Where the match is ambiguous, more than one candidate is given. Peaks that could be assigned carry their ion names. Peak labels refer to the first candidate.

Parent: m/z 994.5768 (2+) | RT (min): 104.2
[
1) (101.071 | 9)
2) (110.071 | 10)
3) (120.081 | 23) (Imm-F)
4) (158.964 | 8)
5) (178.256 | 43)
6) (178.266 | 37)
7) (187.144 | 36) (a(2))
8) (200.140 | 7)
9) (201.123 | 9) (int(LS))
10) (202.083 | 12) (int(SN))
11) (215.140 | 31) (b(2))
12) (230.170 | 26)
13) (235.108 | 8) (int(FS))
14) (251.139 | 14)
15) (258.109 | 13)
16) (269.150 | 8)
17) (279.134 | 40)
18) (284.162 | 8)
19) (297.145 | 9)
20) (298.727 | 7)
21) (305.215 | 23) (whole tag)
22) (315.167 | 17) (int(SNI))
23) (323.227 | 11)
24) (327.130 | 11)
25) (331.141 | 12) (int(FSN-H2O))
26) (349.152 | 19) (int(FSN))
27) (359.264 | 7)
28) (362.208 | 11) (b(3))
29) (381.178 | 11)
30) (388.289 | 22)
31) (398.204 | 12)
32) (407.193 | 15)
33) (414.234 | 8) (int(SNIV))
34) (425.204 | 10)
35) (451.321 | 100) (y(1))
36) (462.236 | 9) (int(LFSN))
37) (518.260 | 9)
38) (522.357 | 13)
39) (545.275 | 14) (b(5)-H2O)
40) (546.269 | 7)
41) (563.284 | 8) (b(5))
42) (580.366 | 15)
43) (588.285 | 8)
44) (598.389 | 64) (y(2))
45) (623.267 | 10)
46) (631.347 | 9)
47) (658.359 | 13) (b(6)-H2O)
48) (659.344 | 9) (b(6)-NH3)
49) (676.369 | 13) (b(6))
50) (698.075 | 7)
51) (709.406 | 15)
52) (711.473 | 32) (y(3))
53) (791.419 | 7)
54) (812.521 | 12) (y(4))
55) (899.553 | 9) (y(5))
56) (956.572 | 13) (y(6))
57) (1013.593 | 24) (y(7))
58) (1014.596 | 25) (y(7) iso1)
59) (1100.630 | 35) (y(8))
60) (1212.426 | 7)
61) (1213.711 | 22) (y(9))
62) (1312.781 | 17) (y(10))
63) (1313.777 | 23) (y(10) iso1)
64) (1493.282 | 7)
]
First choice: TLFSNIVLSGGSTLFK(tmtpro)
How sure: 0.99
Other possibilities: nothing close
PTMs: a TMTpro tag on K16; Monoisotopic mass: 1987.1315 Da; Precursor error: +3.8 ppm; Share of listed intensity explained: 59%; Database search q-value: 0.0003; Observed mass: 1987.139 Da; Residues the ladder does not order: T1-L2, S4-N5

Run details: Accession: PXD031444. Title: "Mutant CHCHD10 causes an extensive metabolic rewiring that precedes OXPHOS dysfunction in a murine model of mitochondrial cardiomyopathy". The material is from Mus musculus. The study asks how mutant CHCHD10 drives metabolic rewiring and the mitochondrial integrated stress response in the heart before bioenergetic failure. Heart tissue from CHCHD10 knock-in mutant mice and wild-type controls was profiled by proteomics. The protein sample was treated with trypsin for digestion. Spectra were acquired by HCD fragmentation; the instrument was Orbitrap Fusion Lumos.